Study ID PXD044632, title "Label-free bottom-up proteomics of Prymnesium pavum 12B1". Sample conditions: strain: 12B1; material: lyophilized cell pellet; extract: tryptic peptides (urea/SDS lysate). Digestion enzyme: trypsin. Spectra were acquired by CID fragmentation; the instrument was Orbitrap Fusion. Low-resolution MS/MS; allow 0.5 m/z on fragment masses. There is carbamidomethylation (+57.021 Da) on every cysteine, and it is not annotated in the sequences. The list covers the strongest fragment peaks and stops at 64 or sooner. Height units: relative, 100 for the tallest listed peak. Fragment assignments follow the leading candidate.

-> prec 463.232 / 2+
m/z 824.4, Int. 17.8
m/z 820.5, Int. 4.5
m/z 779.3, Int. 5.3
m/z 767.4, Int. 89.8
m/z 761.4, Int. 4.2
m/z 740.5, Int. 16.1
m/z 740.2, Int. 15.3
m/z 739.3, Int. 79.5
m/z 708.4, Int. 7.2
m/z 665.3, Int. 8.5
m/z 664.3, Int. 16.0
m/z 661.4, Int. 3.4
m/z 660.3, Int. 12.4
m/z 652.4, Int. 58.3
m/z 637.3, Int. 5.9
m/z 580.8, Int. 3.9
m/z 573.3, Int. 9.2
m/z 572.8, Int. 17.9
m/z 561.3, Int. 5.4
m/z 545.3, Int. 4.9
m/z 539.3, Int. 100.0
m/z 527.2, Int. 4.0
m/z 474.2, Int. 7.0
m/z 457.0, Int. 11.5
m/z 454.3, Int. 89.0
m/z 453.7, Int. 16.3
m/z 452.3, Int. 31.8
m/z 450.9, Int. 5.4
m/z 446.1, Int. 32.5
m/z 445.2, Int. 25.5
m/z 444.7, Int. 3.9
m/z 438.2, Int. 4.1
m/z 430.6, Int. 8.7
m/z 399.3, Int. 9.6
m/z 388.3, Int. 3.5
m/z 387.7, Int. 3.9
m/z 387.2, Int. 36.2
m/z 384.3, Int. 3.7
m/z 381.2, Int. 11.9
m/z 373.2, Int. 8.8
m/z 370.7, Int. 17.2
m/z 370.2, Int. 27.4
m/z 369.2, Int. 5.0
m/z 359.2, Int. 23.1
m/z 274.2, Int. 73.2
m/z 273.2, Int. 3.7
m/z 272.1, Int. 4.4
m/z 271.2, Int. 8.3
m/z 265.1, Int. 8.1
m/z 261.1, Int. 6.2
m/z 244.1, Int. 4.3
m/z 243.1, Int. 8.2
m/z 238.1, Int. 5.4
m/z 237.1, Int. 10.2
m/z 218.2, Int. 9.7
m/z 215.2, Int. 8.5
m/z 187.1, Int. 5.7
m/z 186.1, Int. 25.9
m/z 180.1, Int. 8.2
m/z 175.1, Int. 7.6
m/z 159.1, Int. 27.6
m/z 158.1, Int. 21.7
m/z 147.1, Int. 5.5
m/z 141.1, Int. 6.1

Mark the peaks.
147.1 [y1], 218.2 [y2], 381.2 [y3], 452.3 [y4], 539.3 [y5], 652.4 [y6], 767.4 [y7], 384.3 [y7++], 824.4 [y8], 159.1 [b2], 274.2 [b3], 387.2 [b4], 474.2 [b5], 545.3 [b6], 708.4 [b7], 779.3 [b8], 141.1 [b2-H2O], 369.2 [b4-H2O], 527.2 [b6-H2O], 761.4 [b8-H2O], 454.3 [prec-H2O++]

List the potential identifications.
* TGDLSAYAK - 99%

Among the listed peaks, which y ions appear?
y1, y2, y3, y4, y5, y6, y7 and y8.